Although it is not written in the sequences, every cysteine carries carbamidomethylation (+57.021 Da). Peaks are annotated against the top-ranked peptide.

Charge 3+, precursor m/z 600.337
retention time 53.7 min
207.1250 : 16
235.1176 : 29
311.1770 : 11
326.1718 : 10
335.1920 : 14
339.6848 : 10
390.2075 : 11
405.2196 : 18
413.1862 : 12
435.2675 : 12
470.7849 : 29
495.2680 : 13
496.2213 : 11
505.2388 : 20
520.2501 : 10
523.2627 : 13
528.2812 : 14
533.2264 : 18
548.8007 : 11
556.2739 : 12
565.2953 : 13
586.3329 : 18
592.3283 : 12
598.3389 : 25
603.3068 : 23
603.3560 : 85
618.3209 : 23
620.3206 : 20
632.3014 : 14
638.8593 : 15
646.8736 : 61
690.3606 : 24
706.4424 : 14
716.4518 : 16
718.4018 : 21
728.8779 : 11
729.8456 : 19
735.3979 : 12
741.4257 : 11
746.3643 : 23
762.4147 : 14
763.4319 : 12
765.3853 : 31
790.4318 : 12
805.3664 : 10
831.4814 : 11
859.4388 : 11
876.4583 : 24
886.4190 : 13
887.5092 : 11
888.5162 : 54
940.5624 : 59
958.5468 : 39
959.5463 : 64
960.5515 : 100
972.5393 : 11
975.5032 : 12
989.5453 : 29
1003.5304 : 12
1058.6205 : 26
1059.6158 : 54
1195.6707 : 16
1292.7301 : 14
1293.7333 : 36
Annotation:
706.4424: y6
940.5624: y8 +PH
470.7849: y8^2
746.3643: b7
859.4388: b8 +I
Best candidate: LHSGFFGIPHLFSIVK (prob. 0.60); or none of these (prob. 0.40)
Measured neutral mass: 1797.989 Da
Likely interfering peptide: YIQPWESEFIDSQR, 3+, precursor 599.95. Ions: y3 390.2075, y4 505.2388, y5 618.3209, y6 765.3853

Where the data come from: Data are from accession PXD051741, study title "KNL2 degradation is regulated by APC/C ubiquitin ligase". The sample was obtained from Arabidopsis thaliana. Sample details: extract: IgG bead affinity purification, in-gel tryptic digest. The sample was digested using trypsin. The instrument was maXis.